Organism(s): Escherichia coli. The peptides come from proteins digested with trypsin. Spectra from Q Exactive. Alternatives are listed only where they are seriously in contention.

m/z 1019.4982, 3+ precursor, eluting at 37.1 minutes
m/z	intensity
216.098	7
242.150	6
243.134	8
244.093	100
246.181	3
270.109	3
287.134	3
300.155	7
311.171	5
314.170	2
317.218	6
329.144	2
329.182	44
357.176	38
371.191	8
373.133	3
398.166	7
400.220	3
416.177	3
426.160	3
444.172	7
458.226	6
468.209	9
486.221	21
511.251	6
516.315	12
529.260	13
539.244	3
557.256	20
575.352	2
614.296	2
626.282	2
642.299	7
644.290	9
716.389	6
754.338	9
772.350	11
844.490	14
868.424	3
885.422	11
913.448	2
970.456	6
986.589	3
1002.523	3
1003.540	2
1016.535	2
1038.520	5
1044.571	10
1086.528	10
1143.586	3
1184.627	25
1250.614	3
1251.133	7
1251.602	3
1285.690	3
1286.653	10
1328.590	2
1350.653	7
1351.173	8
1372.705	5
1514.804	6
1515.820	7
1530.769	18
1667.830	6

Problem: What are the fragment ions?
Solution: 246.181 = y2, 317.218 = y3, 516.315 = y5, 716.389 = y7, 844.490 = y8, 1016.535 = y10, 1184.627 = y12, 1285.690 = y13, 1372.705 = y14, 1530.769 = y16, 1667.830 = y17, 1086.528 = y22^2, 1250.614 = y25^2, 1350.653 = y27^2, 244.093 = b3, 357.176 = b4, 486.221 = b5, 557.256 = b6, 644.290 = b7, 772.350 = b8, 885.422 = b9, 314.170 = y6-H2O^2, 468.209 = b5-H2O, 539.244 = b6-H2O, 626.282 = b7-H2O, 754.338 = b8-H2O, 216.098 = a3, 329.182 = a4, 458.226 = a5, 529.260 = a6, 242.150 = internal QI, 243.134 = internal IE, 287.134 = internal ASQ, 300.155 = internal GIE, 329.144 = internal EAQ, 371.191 = internal AGIE, 400.220 = internal ASQI, 416.177 = internal EASQ

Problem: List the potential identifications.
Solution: DAGIEASQIGYVNAHGTSTPAGDKAEAQAVK (prob. 99%)